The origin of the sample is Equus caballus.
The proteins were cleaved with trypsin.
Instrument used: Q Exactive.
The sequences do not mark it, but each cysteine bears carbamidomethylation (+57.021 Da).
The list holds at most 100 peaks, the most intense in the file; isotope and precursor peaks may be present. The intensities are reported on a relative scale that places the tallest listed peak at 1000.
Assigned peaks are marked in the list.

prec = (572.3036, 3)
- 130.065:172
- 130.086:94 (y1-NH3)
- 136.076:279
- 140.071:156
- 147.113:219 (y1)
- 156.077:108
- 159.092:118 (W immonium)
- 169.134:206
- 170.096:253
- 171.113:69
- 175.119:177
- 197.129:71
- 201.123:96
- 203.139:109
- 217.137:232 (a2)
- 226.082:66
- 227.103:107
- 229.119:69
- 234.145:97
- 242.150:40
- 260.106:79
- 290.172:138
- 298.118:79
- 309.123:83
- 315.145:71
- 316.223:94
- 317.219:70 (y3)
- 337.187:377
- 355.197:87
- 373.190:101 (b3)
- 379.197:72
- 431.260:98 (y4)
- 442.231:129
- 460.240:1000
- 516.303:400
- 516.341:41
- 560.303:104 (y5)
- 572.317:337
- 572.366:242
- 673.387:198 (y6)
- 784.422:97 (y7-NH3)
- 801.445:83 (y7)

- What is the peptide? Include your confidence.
  IMQWQNIQLENGLK, firm, 99%

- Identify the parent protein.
  Alpha-2-macroglobulin (A2M, F6QAD8), residues 175 to 188.

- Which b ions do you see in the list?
  b3.